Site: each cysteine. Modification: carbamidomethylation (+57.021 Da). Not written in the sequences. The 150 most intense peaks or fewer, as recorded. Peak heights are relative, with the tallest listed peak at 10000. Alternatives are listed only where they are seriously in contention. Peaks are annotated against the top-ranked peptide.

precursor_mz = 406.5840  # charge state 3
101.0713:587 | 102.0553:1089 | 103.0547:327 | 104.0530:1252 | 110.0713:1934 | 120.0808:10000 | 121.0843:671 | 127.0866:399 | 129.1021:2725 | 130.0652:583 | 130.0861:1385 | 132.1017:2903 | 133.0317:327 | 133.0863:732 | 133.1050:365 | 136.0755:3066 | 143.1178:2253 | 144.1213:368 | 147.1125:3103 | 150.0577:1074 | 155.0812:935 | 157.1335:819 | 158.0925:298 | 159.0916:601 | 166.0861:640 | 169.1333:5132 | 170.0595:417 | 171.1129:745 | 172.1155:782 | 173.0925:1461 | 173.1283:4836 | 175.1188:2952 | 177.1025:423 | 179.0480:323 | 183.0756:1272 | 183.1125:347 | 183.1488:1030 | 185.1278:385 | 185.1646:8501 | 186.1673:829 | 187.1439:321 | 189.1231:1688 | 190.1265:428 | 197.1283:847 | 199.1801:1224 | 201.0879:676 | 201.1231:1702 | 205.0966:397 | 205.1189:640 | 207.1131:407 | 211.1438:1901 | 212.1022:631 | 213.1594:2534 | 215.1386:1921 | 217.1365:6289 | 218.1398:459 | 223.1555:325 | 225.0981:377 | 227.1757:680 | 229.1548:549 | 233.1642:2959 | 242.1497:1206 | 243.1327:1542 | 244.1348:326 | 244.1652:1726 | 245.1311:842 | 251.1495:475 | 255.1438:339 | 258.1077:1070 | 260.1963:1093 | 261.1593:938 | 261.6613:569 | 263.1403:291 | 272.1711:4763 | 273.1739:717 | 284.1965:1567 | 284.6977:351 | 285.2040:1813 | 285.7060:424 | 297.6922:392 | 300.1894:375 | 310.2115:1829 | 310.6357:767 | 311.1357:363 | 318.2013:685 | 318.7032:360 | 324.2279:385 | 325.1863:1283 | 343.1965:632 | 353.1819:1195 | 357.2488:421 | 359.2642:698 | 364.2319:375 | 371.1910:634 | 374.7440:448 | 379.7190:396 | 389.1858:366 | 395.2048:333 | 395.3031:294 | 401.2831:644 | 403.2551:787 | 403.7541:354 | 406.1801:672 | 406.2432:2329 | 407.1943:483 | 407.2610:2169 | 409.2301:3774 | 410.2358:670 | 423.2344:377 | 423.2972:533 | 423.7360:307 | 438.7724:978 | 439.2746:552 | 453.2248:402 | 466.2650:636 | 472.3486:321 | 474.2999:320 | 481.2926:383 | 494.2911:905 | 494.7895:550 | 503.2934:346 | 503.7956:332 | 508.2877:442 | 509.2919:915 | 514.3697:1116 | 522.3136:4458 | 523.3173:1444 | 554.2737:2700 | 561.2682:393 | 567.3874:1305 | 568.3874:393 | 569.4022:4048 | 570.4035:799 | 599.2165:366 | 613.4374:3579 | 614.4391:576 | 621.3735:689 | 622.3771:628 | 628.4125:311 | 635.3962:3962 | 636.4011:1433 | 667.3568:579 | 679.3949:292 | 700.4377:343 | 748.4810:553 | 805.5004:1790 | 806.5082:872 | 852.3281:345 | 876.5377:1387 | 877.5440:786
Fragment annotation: 175.1188 y1 +R, 272.1711 y2 +P, 409.2301 y3 +H, 205.1189 y3++, 522.3136 y4 +L, 635.3962 y5 +L, 318.2013 y5++, 748.4810 y6 +L, 374.7440 y6++, 805.5004 y7 +G, 403.2551 y7++, 876.5377 y8 +A, 438.7724 y8++, 503.2934 y9++ +E, 213.1594 b2 +VL, 158.0925 y1-NH3, 255.1438 y2-NH3, 494.2911 y9-H2O++, 185.1646 a2, 242.1497 internal-AGL, 258.1077 internal-EAG, 284.1965 internal-GLL, 364.2319 internal-LLH, 371.1910 internal-LEAG, 102.0553 E immonium, 110.0713 H immonium, 186.1673 a2 M+1, 273.1739 y2 M+1, 318.7032 y5++ M+1, 403.7541 y7++ M+1, 410.2358 y3 M+1, 439.2746 y8++ M+1, 494.7895 y9-H2O++ M+1, 503.7956 y9++ M+1, 523.3173 y4 M+1, 636.4011 y5 M+1, 806.5082 y7 M+1, 877.5440 y8 M+1
Assignment: VLEAGLLLHPR
Est. probability: 99%
Mods: none
Mass error: +0.8 ppm
Matched intensity: 31%
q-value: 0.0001
Precursor neutral mass: 1216.730 Da
Stretches of unproven order: V1-L2

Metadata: Organism of origin: Arabidopsis thaliana. The sample: material: anthers; time: flower stage 12-15; genotype: wild type; extract: anti-FLAG immunoprecipitation. Enzyme used for proteolysis: trypsin. Instrument used: LTQ. Fragmentation used: HCD.